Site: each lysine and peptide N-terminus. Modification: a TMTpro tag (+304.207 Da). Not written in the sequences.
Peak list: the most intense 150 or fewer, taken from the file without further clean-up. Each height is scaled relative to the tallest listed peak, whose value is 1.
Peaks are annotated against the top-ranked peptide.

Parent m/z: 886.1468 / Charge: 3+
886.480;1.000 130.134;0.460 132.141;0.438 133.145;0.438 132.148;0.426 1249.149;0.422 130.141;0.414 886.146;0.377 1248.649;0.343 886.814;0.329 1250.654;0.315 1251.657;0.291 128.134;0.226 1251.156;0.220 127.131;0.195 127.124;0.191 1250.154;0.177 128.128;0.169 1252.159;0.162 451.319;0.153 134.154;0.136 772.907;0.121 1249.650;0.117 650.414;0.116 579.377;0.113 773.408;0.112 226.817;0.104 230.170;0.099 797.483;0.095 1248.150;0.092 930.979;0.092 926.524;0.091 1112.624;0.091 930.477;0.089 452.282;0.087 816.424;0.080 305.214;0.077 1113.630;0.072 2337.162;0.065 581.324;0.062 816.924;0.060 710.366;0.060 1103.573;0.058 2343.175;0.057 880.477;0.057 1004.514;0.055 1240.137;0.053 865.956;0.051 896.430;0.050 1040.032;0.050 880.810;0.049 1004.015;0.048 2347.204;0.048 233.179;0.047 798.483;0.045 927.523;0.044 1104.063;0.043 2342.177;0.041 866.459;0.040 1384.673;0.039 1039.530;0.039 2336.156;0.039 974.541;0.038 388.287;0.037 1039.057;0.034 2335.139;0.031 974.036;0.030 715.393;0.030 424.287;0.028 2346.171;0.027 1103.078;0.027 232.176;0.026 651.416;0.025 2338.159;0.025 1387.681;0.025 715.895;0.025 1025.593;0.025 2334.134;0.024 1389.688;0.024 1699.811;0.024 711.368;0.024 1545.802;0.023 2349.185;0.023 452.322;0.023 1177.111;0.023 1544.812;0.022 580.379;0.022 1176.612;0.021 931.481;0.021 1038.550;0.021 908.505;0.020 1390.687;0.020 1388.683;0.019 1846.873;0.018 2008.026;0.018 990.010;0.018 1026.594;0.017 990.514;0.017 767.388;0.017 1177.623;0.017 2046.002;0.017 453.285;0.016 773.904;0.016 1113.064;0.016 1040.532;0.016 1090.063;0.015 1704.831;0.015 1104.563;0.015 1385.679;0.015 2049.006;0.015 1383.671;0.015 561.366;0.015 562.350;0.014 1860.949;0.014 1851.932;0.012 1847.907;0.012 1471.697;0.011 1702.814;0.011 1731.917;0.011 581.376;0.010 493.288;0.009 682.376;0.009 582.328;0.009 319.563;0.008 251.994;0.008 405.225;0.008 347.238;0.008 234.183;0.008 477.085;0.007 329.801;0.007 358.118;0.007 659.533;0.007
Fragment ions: 451.32 -> y1 | 579.38 -> y2 | 650.41 -> y3 | 797.48 -> y4 | 926.52 -> y5 | 1025.59 -> y6 | 1112.62 -> y7 | 974.04 -> y12^2 | 1038.55 -> y13^2 | 1103.08 -> y14^2 | 452.28 -> b1 | 581.32 -> b2 | 710.37 -> b3 | 767.39 -> b4 | 896.43 -> b5 | 715.39 -> b7^2 | 1544.81 -> b8 | 772.91 -> b8^2 | 816.42 -> b9^2 | 865.96 -> b10^2 | 930.48 -> b11^2 | 1004.02 -> b12^2 | 1039.53 -> b13^2 | 561.37 -> y2-H2O | 562.35 -> y2-NH3 | 424.29 -> a1 | 682.38 -> a3 | 880.48 -> precursor-NH3^3 | 886.15 -> precursor^3 | 305.21 -> cleaved tag | 127.12 -> tag reporter | 127.13 -> tag reporter | 128.13 -> tag reporter | 128.13 -> tag reporter | 130.13 -> tag reporter | 130.14 -> tag reporter | 132.14 -> tag reporter | 132.15 -> tag reporter | 133.15 -> tag reporter | 134.15 -> tag reporter | 452.32 -> y1 iso1 | 453.29 -> b1 iso1 | 580.38 -> y2 iso1 | 582.33 -> b2 iso1 | 651.42 -> y3 iso1 | 711.37 -> b3 iso1 | 715.90 -> b7^2 iso1 | 773.41 -> b8^2 iso1 | 773.90 -> b8^2 iso2 | 798.48 -> y4 iso1 | 816.92 -> b9^2 iso1 | 866.46 -> b10^2 iso1 | 880.81 -> precursor-NH3^3 iso1 | 886.48 -> precursor^3 iso1 | 886.81 -> precursor^3 iso2 | 927.52 -> y5 iso1 | 930.98 -> b11^2 iso1 | 931.48 -> b11^2 iso2 | 974.54 -> y12^2 iso1 | 1004.51 -> b12^2 iso1 | 1026.59 -> y6 iso1 | 1039.06 -> y13^2 iso1 | 1040.03 -> b13^2 iso1 | 1040.53 -> b13^2 iso2 | 1103.57 -> y14^2 iso1 | 1113.63 -> y7 iso1 | 1545.80 -> b8 iso1
Potential peptides: {"FEEGETKDSVEFAQK": 0.99}
Elemental formula: C100[13C]21H189N21[15N]6O38 | Error: -1.0 ppm | Explained intensity: 68% | Source protein: Phosphoglycerate kinase (pgk, P62410) | Residues: 124-138

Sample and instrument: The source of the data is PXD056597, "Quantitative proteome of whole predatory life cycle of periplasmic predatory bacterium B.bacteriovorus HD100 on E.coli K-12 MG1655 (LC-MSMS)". Taxonomy: Bdellovibrio bacteriovorus HD100. Conditions of this sample: strain: HD100 and K-12 MG1655; material: cell pellet; genotype: wild type; medium: Ca/HEPES buffer. enzyme=trypsin. Measured on Orbitrap Fusion Lumos.